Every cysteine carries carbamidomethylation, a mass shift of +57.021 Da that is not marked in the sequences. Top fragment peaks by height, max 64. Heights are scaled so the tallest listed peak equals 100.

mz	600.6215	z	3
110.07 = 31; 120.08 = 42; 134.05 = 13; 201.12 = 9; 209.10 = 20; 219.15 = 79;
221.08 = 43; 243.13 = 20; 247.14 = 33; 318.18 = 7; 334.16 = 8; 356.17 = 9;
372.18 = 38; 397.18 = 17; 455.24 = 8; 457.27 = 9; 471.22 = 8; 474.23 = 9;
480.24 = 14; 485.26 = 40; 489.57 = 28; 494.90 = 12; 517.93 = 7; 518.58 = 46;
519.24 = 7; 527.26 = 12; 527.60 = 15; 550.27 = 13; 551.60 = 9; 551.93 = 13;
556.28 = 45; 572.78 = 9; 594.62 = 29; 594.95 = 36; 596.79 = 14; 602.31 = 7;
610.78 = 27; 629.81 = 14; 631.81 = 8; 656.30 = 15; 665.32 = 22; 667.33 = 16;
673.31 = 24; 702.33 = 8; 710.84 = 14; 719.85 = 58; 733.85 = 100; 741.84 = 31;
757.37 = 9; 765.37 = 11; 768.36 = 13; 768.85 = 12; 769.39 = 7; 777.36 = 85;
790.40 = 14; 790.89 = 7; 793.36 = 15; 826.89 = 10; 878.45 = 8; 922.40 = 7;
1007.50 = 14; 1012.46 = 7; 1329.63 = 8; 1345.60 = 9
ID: FVAHFYLEHNAHLSD
Match confidence: 99%
Formula: C84H114N22O23
Calculated mass: 1798.8427 Da
Precursor mass error: -0.0 ppm
Bonds covered: 14 of 14
Order not shown by the fragments: none
Fragment annotation: 110.07 [imm. H]; 120.08 [imm. F]; 134.05 [y1]; 201.12 [internal-LS]; 209.10 [internal-AH]; 219.15 [a2]; 221.08 [y2]; 243.13 [internal-LE]; 247.14 [b2]; 318.18 [b3]; 334.16 [y3]; 356.17 [internal-AHF]; 397.18 [y7 2+]; 455.24 [b4]; 471.22 [y4]; 494.90 [y12 3+]; 518.58 [y13 3+]; 519.24 [internal-AHFY]; 551.60 [y14 3+]; 551.93 [y14 3+ 13C]; 572.78 [b9 2+]; 594.62 [prec-H2O 3+]; 594.95 [prec-NH3 3+]; 602.31 [b5]; 629.81 [b10 2+]; 656.30 [y6]; 665.32 [b11 2+]; 673.31 [y11 2+]; 733.85 [b12 2+]; 741.84 [y12 2+]; 765.37 [b6]; 768.36 [y13-H2O 2+]; 768.85 [y13-NH3 2+]; 777.36 [y13 2+]; 790.40 [b13 2+]; 793.36 [y7]; 826.89 [y14 2+]; 878.45 [b7]; 922.40 [y8]; 1007.50 [b8]; 1329.63 [b11]; 1345.60 [y11]

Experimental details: Sample details: run type: standard. Fragment ions were generated by HCD. Origin: chemical peptide synthesis.